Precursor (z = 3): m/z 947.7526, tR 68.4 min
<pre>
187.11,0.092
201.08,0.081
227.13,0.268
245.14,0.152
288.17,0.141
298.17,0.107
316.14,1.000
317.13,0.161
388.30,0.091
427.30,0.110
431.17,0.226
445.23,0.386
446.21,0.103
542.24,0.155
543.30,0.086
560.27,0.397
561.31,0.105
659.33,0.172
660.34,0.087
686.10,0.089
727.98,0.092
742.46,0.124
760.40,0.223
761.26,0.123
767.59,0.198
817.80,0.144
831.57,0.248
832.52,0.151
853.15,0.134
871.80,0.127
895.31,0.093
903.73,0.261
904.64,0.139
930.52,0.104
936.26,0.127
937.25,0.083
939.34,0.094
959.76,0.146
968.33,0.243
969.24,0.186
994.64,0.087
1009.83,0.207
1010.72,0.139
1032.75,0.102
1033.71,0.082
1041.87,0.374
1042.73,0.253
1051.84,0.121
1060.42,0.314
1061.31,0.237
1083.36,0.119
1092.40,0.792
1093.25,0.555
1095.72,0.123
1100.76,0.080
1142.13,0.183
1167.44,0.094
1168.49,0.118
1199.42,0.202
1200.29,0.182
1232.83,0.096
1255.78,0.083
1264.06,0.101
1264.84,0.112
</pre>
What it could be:
#1 [Acetyl]-SDAEDVTFETADAGASHTYPM[Oxidation]QAGAIK | 99%
Chemical formula: C120H181N31O47S
Theoretical neutral mass: 2840.2447 Da
Cleavages seen: 14 of 26
Protein: Eukaryotic translation initiation factor 5A (TGME49_251810, A0A125YIS4)
Order not fixed by the main ion series: S1-D2, D12-H17, P20-A23, G24-K27
Annotated peaks: 388.30 [y_4]; 831.57 [y_8]; 994.64 [y_9]; 1095.72 [y_10]; 817.80 [y_16^2]; 853.15 [y_17^2]; 903.73 [y_18^2]; 968.33 [y_19^2]; 1041.87 [y_20^2]; 1092.40 [y_21^2]; 1199.42 [y_23^2]; 245.14 [b_2]; 316.14 [b_3]; 445.23 [b_4]; 560.27 [b_5]; 659.33 [b_6]; 760.40 [b_7]; 227.13 [b_2-18]; 298.17 [b_3-18]; 427.30 [b_4-18]; 542.24 [b_5-18]; 288.17 [a_3]; 446.21 [b_4 iso1]; 561.31 [b_5 iso1]; 660.34 [b_6 iso1]; 761.26 [b_7 iso1]; 832.52 [y_8 iso1]

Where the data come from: This sample is of Toxoplasma gondii origin. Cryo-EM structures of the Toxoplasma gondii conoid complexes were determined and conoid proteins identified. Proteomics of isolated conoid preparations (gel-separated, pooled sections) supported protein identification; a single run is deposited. Proteins were digested with trypsin. Data were collected on Orbitrap Eclipse. Fragment m/z values are accurate only to about 0.5.